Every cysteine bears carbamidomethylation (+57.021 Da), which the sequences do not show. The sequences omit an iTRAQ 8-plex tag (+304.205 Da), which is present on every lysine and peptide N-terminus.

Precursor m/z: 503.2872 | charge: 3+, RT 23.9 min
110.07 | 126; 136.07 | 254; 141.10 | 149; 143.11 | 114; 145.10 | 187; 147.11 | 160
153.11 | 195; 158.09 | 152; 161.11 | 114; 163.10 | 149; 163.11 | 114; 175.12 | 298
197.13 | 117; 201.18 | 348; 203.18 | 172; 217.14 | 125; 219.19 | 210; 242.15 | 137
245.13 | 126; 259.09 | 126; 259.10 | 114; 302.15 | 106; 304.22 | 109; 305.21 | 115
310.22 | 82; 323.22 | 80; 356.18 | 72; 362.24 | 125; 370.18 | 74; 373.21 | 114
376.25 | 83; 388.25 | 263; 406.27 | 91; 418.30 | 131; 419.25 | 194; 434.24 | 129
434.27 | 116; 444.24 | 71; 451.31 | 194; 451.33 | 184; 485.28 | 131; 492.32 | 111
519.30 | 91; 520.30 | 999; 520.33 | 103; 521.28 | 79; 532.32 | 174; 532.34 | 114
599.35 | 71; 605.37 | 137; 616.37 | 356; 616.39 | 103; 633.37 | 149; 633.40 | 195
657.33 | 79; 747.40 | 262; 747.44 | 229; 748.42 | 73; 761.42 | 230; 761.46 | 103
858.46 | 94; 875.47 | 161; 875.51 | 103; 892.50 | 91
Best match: TNIQMIGALSR, 0.99
PTMs: only the fixed ones
Elemental formula: C57[13C]7H114N19[15N]O19S
Theoretical neutral mass: 1506.8495 Da
Error: -6.4 ppm
Share of listed intensity explained: 37%
Backbone bonds with an ion: 6 of 10
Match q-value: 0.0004
Order not fixed by the main ion series: I6-S10
Peak annotations: y1-NH3 158.09; y1 175.12; int IGA 242.15; y2-NH3 245.13; int MIG 302.15; b1 406.27; y5-H2O 485.28; a2 492.32; b2 520.30; y6-NH3 599.35; a3 605.37; y6 616.37; b3 633.40; y7 747.40; y7 13C 748.42; b4 761.46; y8-NH3 858.46; y8 875.47; b5 892.50

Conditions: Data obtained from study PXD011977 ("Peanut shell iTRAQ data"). Derived from Arachis hypogaea. Sample details: run type: fraction series; material: shell; extract: high-pH reversed-phase peptide fraction; itraq channels: mixed treatment conditions. Enzymatic digestion was performed using trypsin. Tandem mass spectra were obtained on TripleTOF 5600.